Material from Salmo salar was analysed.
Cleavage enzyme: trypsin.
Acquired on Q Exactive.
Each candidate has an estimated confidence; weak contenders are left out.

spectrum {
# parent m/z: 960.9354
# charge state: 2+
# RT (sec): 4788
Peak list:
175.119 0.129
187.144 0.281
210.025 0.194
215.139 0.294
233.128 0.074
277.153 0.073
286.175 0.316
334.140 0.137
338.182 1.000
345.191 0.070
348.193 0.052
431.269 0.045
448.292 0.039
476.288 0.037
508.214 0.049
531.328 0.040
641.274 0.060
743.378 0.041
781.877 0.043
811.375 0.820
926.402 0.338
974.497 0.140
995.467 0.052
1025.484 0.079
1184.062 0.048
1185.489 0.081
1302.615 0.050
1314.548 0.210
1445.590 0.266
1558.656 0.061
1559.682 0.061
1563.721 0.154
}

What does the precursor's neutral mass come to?
Multiplying (m/z − 1.00728) by 2 gives a neutral mass of 1919.856 Da.

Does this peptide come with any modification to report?
Yes: carbamidomethylation on C7 and deamidation on N9.

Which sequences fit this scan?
{"KAYLMEC[+57.0215]VN[+0.9840]GIGMDYR": "99%"}

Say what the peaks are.
175.119 y1 | 277.153 internal YL | 338.182 y2 | 345.191 b3-H2O | 348.193 internal AYL | 448.292 a4 | 476.288 b4 | 641.274 y5 | 811.375 y7 | 926.402 y8 | 995.467 b8 | 1025.484 y9 | 1185.489 y10 | 1314.548 y11 | 1445.590 y12 | 1558.656 y13

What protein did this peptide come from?
Plasminogen (LOC106571394, A0A1S3MAB2), residues 97 to 112.

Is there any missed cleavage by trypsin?
1 altogether: after K1.